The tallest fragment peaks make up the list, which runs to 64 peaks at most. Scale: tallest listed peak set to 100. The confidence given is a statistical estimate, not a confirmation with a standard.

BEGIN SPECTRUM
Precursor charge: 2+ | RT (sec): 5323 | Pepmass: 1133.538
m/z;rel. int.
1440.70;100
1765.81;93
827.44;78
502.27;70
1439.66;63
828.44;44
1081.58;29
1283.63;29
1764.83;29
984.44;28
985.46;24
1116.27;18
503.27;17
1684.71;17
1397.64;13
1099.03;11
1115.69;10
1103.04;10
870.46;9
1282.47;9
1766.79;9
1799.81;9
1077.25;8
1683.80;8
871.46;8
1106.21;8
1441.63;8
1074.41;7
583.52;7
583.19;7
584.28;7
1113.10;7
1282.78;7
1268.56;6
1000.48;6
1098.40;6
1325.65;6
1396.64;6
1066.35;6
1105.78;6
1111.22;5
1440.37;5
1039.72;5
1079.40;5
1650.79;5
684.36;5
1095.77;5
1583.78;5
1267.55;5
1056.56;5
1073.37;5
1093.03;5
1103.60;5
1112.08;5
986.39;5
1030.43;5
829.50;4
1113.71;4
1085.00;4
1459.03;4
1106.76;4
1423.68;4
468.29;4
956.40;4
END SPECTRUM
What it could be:
- (tmtpro)-YDTWNPWGDPIDPTER 99%
Modifications: a TMTpro tag on the N-terminus; Monoisotopic mass: 2265.0663 Da; Matched intensity: 44%; Bond coverage: 9 of 15; Protein's organism: Streptomyces formicae; Termini: one end was not made by the enzyme; Order not shown by the fragments: G8-D9, P10-D12, P13-R16
What each peak is: 468.29 b1; 502.27 y4; 503.27 y4 isotope; 583.19 b2; 684.36 b3; 827.44 y7; 828.44 y7 isotope; 870.46 b4; 956.40 a5; 984.44 b5; 1081.58 b6; 1267.55 b7; 1282.47 y11; 1396.64 y12; 1439.66 b9; 1683.80 y14; 1764.83 b12

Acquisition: The sample under study is from Streptomyces formicae. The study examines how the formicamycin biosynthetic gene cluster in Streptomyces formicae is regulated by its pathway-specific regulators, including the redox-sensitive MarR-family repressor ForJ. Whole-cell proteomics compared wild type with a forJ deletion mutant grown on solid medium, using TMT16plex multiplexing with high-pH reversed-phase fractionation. Conditions of this sample: material: whole-cell biomass; medium: SFM agar; time: 5 days growth. Enzymatic digestion was performed using trypsin. Fragmentation: CID; instrument: Orbitrap Eclipse. Fragments were measured at unit resolution, so match them within 0.5 m/z.